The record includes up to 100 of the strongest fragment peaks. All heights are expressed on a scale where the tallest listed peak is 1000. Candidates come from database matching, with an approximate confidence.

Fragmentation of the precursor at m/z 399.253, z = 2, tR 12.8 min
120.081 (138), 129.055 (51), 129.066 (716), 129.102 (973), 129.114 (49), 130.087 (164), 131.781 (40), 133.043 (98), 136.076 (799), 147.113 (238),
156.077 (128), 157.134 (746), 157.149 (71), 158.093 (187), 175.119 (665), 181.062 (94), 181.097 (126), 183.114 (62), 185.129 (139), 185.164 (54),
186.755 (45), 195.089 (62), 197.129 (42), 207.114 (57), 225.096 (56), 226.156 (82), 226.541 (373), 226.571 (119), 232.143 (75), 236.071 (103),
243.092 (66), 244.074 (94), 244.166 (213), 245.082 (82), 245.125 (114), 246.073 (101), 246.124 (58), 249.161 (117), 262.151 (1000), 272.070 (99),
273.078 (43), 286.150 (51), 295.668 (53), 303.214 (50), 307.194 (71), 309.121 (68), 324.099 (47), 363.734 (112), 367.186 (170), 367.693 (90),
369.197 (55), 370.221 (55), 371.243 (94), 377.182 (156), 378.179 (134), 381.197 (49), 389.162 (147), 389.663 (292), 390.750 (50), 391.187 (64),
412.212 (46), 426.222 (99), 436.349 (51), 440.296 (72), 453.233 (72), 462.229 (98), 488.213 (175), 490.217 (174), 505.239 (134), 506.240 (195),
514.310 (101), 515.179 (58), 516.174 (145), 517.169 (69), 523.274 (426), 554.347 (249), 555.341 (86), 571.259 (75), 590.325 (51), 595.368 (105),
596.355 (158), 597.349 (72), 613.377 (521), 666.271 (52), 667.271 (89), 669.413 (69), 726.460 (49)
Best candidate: AIVRNPK
Estimated confidence: high, 99%
Modifications: none
Chemical formula: C35H64N12O9
Bonds covered: 6 of 6
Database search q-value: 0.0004
From protein: Sn-glycerol-3-phosphate ABC transporter ATP-binding protein UgpC (CBS1_00715, A0ABX5QPL4)
Taxon: Fervidobacterium changbaicum
Fragment matches:
129.102: y1-H2O
157.134: a2
613.377: y5
554.347: b5
147.113: y1
244.166: y2
130.087: y1-NH3
596.355: y5-NH3
185.129: b2
363.734: y6^2+
514.310: y4
226.156: y2-H2O
440.296: b4
307.194: y5^2+
370.221: VRN internal
726.460: y6
129.114: imm R

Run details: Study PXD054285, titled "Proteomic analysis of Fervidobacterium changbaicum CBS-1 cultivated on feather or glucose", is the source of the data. Material from Fervidobacterium changbaicum was analysed. The sample: strain: CBS-1; genome: CP026721. Peptides were generated by digestion with trypsin. Measurements were performed with Orbitrap Exploris 480 as the instrument.